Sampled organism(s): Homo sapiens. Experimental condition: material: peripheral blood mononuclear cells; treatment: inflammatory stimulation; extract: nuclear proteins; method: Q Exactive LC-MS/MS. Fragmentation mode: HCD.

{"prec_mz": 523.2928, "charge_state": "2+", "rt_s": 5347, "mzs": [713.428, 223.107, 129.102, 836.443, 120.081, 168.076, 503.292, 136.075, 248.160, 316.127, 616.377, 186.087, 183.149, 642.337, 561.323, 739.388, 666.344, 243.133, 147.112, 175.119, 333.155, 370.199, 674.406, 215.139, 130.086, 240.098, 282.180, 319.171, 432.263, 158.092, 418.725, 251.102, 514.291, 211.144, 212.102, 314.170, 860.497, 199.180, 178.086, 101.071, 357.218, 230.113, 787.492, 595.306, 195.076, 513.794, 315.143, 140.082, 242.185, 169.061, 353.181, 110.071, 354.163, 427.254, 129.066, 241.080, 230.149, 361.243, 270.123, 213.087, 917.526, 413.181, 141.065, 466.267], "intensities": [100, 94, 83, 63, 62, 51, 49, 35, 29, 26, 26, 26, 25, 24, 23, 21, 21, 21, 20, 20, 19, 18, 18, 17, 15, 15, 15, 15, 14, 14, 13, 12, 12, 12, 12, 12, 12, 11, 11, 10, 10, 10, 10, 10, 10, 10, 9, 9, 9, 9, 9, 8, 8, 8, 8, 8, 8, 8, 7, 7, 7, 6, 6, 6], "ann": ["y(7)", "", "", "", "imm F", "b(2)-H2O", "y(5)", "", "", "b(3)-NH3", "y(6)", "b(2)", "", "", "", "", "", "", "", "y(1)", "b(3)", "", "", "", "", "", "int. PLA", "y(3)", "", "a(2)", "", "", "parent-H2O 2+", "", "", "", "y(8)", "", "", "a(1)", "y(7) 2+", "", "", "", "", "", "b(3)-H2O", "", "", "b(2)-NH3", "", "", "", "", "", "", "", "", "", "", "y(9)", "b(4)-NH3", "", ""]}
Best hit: QGFPLALSGR, probability 0.99
Mods: none
Cleavages seen: 7 of 9
Protein: Probable ATP-dependent RNA helicase DDX17 (DDX17, Q92841)
Residues: 200-209
Measured neutral mass: 1044.571 Da
Order not fixed by the main ion series: A6-L7, S8-G9